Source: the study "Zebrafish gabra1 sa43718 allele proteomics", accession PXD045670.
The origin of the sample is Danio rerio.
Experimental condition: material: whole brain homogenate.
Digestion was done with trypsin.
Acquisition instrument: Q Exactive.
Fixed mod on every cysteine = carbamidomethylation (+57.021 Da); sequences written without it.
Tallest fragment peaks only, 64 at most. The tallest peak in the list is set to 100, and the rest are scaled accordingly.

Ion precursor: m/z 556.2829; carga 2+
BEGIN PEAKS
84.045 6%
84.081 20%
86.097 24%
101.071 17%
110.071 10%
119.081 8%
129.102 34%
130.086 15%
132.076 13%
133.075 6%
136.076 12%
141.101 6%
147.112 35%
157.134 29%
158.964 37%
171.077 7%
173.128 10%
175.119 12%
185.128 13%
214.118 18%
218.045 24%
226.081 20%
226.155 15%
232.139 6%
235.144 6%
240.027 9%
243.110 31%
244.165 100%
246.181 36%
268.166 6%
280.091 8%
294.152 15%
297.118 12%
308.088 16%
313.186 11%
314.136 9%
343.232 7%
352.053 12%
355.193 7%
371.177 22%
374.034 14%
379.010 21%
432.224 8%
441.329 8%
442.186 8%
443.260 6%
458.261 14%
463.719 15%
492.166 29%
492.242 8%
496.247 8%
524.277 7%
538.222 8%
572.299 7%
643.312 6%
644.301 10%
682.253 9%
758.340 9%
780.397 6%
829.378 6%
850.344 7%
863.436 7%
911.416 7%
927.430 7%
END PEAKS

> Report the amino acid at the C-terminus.
Lysine, symbol K.

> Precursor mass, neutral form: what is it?
1110.551 Da. Working: subtract the proton mass 1.00728 from the m/z, then multiply by 2.

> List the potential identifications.
AIM[+15.9949]AHNPDVK
Confidence: 99%
Not ruled out: none found

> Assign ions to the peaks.
84.081 [Imm-K-NH3] | 86.097 [Imm-L/I] | 110.071 [Imm-H] | 129.102 [y1-H2O] | 130.086 [y1-NH3] | 147.112 [y1] | 157.134 [a2] | 185.128 [b2] | 246.181 [y2] | 268.166 [b3-CH4SO] | 458.261 [y4] | 524.277 [precursor-CH4SO++] | 572.299 [y5] | 780.397 [y7] | 863.436 [y8-CH4SO] | 927.430 [y8]

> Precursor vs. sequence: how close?
The computed m/z is 556.2819; the error is therefore +1.9 ppm.

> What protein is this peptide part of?
Ribosomal protein L4 (rpl4, Q7ZW95), residues 339 to 348.

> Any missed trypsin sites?
None present.